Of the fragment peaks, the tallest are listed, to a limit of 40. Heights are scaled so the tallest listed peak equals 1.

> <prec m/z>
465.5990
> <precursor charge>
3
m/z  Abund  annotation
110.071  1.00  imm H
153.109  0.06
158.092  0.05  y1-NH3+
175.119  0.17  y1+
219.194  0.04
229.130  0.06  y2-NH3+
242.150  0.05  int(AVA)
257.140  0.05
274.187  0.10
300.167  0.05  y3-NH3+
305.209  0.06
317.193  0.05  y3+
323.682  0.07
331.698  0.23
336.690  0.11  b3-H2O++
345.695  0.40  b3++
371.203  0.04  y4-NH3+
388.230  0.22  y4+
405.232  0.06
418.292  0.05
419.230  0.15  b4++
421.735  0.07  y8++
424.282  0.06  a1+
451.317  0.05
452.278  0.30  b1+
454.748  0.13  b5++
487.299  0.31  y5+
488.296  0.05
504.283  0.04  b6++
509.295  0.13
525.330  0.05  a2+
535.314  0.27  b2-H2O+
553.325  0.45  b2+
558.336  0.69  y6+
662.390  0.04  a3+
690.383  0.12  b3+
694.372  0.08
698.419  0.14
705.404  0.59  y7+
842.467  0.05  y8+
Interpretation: (itraq8)-FTHFAVAAAR
Match confidence: 99%
Modifications: an iTRAQ 8-plex tag on the N-terminus
Calculated mass: 1393.7773 Da
Mass error: -1.5 ppm
Share of listed intensity explained: 83%
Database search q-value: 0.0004
Source protein: Nodulation protein E (KASII, A0A1P8BJW1)
Taxon: Phaeodactylum tricornutum
Precursor neutral mass: 1393.775 Da

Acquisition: Biological source: Phaeodactylum tricornutum. Experimental condition: material: cells. Cleavage enzyme: trypsin. Spectrometer: LTQ Orbitrap Velos.